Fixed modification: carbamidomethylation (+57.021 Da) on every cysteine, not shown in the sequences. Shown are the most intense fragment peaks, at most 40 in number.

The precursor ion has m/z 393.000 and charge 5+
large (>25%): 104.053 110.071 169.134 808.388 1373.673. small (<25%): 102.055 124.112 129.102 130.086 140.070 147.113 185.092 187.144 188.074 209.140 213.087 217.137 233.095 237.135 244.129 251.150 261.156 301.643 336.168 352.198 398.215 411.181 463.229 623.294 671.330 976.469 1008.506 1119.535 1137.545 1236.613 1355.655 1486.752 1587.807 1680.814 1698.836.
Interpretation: LMETLHVESLHCLHNK, firm
Modifications: only the fixed ones
Elemental formula: C84H137N25O25S2
Theoretical neutral mass: 1959.9659 Da
Explained intensity: 78%
Protein: Alpha-2-antiplasmin isoform X1 (serpinf2.L, A0A1L8HD88)
Species: Xenopus laevis
Observed mass: 1959.964 Da
Peak identities: imm. E 102.055 | imm. M 104.053 | imm. H 110.071 | y(1)-18 129.102 | y(1)-17 130.086 | y(1) 147.113 | internal HV-28 209.140 | a(2) 217.137 | internal HV 237.135 | y(2)-17 244.129 | internal LH 251.150 | y(2) 261.156 | y(5)^2 336.168 | internal TLH 352.198 | y(3) 398.215 | internal LHC 411.181 | y(5) 671.330 | y(6) 808.388 | y(8) 1008.506 | y(9)-18 1119.535 | y(9) 1137.545 | y(10) 1236.613 | y(11)-18 1355.655 | y(11) 1373.673 | y(12) 1486.752 | y(13) 1587.807 | y(14)-18 1698.836

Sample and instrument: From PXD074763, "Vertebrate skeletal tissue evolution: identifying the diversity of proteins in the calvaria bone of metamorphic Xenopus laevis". The analysed material came from Xenopus laevis. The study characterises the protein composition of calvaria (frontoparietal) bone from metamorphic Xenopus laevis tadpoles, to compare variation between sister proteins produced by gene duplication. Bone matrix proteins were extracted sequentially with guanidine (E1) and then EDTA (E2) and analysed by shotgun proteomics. Sample details: material: calvaria bone (frontoparietal); time: stage NF60 (metamorphic tadpole). Digestion protease: trypsin. Measured on Q Exactive HF-X. The software merged each recognised isotope cluster into one peak at charge 1.